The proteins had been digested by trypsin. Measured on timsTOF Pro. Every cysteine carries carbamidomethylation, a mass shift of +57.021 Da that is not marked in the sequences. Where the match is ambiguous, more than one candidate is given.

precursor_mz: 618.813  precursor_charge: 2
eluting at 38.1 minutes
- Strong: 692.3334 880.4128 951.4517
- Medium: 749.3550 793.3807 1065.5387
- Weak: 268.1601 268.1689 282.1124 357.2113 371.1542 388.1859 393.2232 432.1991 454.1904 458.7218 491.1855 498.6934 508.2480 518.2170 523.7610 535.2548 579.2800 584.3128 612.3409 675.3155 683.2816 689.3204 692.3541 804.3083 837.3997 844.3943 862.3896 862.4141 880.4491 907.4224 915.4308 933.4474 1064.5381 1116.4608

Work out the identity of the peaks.
393.2232 y3 +AFR, 508.2480 y4 +D, 692.3334 y6 +PS, 793.3807 y7 +T, 880.4128 y8 +S, 951.4517 y9 +A, 1064.5381 y10 +L, 357.2113 b4, 844.3943 b9, 915.4308 b10 +A, 675.3155 y6-NH3, 388.1859 y7-H2O++, 432.1991 y8-NH3++, 933.4474 y9-H2O, 523.7610 y10-H2O++, 268.1689 b3-H2O, 371.1542 internal PSDA, 1065.5387 y10 isotope

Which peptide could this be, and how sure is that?
ATLASTPSDAFR
ID confidence: 0.99

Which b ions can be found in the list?
b4, b9 and b10.

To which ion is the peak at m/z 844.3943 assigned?
The peak at m/z 844.3943 is the ion b9, which here means the first 9 residues (ATLASTPSD), charge 1+.

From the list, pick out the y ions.
y3, y4, y6, y7, y8, y9 and y10.